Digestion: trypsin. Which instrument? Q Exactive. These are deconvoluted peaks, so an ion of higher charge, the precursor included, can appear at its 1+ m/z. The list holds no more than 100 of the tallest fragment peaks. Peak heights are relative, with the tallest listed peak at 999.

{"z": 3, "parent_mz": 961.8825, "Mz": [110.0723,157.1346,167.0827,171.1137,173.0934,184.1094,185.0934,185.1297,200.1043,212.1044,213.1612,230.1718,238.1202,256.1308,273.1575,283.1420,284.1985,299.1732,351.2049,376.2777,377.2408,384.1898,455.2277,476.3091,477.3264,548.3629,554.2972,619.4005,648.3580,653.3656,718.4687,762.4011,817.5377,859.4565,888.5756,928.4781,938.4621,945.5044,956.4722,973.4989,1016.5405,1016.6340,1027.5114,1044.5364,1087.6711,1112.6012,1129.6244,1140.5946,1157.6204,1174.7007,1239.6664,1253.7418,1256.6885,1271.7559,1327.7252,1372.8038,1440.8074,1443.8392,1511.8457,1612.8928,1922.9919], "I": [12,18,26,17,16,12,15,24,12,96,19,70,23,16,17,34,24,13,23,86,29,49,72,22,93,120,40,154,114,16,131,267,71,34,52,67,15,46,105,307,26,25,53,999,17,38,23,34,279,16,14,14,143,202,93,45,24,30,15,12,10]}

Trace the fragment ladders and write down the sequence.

From precursor m/z 961.8825 and charge 3+, the neutral mass comes to 2882.626 Da.

The y series is read from the C-terminus and starts from water plus a proton (19.018):
y1 376.2777: +357.2599 = K(+229.16)
y2 477.3264: +101.0487 = T
y3 548.3629: +71.0365 = A
y4 619.4005: +71.0376 = A
y5 718.4687: +99.0682 = V
y6 817.5377: +99.0690 = V
y7 888.5756: +71.0379 = A
y8 1016.6340: +128.0584 = Q
y9 1087.6711: +71.0371 = A
y10 1174.7007: +87.0296 = S
y11 1271.7559: +97.0552 = P
y12 1372.8038: +101.0479 = T
y13 1443.8392: +71.0354 = A
Gap from the last y ion to MH+: 1439.79 = a stretch that the mass alone does not identify

With a proton (1.007) as the starting point, the b ladder from the N-terminus reads:
b1 377.2408: +376.2335 = F with the terminal +229.16
b2 476.3091: +99.0683 = V
b4 648.3580: +172.0489 = a gap that fits D + G (order open)
b5 762.4011: +114.0431 = N
b6 859.4565: +97.0554 = P
b7 973.4989: +114.0424 = N
b8 1044.5364: +71.0375 = A
b9 1157.6204: +113.0840 = L/I
b10 1256.6885: +99.0681 = V
b11 1327.7252: +71.0367 = A
b12 1440.8074: +113.0822 = L/I
b13 1511.8457: +71.0383 = A
b14 1612.8928: +101.0471 = T

Reading, N- to C-terminus: [+229.1629]-FV<gap 172.0489>NPNALVALATPSAQAVVAATK[+229.1629] (unresolved stretches are given as masses). L = Leu or Ile.

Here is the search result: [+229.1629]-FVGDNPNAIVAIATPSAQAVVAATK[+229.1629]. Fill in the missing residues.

- GD: calculated 172.048, observed 172.0489
The peptide's calculated mass is 2882.627 Da.

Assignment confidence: 0.99
Ion assignments: 376.2777 y1, 477.3264 y2, 548.3629 y3, 619.4005 y4, 718.4687 y5, 817.5377 y6, 888.5756 y7, 1016.6340 y8, 1087.6711 y9, 1174.7007 y10, 1271.7559 y11, 1372.8038 y12, 1443.8392 y13, 377.2408 b1, 476.3091 b2, 648.3580 b4, 762.4011 b5, 859.4565 b6, 973.4989 b7, 1044.5364 b8, 1157.6204 b9, 1256.6885 b10, 1327.7252 b11, 1440.8074 b12, 1511.8457 b13, 1612.8928 b14, 1253.7418 y11-H2O, 956.4722 b7-NH3, 1027.5114 b8-NH3, 1140.5946 b9-NH3, 1239.6664 b10-NH3, 945.5044 a7, 1016.5405 a8, 1129.6244 a9, 157.1346 internal-AI-CO, 167.0827 internal-PS-H2O, 171.1137 internal-VA, 173.0934 internal-AT, 184.1094 internal-NP-CO, 185.0934 internal-PS, 185.1297 internal-AI, 200.1043 internal-AQ, 212.1044 internal-NP, 213.1612 internal-IV, 238.1202 internal-PSA-H2O, 256.1308 internal-PSA, 283.1420 internal-PNA, 284.1985 internal-AIV, 299.1732 internal-NAI, 384.1898 internal-PSAQ, 455.2277 internal-PSAQA, 554.2972 internal-PSAQAV, 230.1718 whole tag